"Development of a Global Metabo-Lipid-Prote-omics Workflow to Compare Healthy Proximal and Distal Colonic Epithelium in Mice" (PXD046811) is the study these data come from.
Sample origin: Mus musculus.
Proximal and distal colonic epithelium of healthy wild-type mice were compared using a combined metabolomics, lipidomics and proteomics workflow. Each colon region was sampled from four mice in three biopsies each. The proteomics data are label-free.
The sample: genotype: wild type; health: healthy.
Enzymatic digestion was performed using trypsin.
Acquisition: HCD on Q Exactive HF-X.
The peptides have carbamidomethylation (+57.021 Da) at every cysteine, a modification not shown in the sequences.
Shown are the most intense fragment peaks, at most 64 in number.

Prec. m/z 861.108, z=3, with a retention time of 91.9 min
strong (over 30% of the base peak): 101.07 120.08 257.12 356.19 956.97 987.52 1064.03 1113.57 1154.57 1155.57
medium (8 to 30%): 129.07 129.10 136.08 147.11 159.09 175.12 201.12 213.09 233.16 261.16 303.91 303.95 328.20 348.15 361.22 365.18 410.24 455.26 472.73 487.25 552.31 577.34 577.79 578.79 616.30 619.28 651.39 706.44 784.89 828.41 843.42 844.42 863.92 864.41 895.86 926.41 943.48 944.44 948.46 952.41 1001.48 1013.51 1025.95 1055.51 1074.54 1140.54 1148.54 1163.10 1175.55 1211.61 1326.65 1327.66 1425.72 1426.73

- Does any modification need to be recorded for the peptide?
  Yes, the peptide bears dioxidation on W24.

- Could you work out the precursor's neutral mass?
  By the relation M = (m/z − 1.00728) × 3, M is 2580.302 Da.

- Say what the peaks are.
  m/z 147.11: y1 +K
m/z 365.18: y2 +W(diox)
m/z 577.34: y4 +LV
m/z 987.52: y8
m/z 1074.54: y9 +S
m/z 1211.61: y10 +H
m/z 784.89: y15(2+)
m/z 828.41: y16(2+) +S
m/z 863.92: y17(2+) +A
m/z 956.97: y18(2+) +W
m/z 1013.51: y19(2+) +I
m/z 1064.03: y20(2+) +T
m/z 1113.57: y21(2+) +V
m/z 1163.10: y22(2+) +V
m/z 129.07: b2 +AG
m/z 257.12: b3 +Q
m/z 356.19: b4 +V
m/z 455.26: b5 +V
m/z 129.10: y1-H2O
m/z 348.15: y2-NH3
m/z 948.46: y18-NH3(2+)
m/z 1055.51: y20-NH3(2+)
m/z 1154.57: y22-NH3(2+)
m/z 651.39: b7-H2O
m/z 101.07: a2
m/z 328.20: a4
m/z 201.12: internal VT
m/z 159.09: imm. W

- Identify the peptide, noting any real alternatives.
  AGQVVTIWASGAGATHSPPTDLVW(diox)K, probability 90%

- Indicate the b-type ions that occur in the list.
  b2, b3, b4 and b5.

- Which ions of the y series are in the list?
  y1, y2, y4, y8, y9, y10, y15, y16, y17, y18, y19, y20, y21 and y22.

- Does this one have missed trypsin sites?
  No missed cleavages.

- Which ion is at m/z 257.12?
  m/z 257.12 represents b3, namely the first 3 residues (AGQ), charge 1+.